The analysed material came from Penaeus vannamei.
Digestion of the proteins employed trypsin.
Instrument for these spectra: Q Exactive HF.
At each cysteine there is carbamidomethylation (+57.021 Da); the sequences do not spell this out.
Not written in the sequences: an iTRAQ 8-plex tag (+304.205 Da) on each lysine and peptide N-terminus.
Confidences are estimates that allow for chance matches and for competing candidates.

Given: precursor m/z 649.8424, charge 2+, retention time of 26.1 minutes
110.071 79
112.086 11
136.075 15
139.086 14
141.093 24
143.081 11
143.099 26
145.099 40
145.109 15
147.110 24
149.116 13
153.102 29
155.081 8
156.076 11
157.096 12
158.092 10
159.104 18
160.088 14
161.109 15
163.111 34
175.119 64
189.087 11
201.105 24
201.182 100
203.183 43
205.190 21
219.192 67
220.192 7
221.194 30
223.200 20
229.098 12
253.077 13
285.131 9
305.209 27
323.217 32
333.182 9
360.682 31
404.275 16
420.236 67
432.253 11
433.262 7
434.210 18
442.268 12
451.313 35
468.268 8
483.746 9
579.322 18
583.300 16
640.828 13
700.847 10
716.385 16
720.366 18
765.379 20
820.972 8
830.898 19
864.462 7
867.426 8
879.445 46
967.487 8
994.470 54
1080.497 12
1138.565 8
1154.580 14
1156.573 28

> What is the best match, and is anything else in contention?
DYHFVASR
Posterior probability: 99%

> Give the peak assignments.
imm. H at 110.071; b1 at 420.236; y1 at 175.119; y7 at 879.445; intact tag at 305.209; b4²⁺ at 434.210; b3 at 720.366; y5 at 579.322; b2 at 583.300; y6 at 716.385; imm. Y at 136.075; prec-H2O²⁺ at 640.828; y4 at 432.253; imm. R-NH3 at 112.086; y1-NH3 at 158.092; b5²⁺ at 483.746; y3 at 333.182; b4 at 867.426

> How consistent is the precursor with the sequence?
The theoretical value, m/z 649.8434, yields a relative error of -1.5 ppm.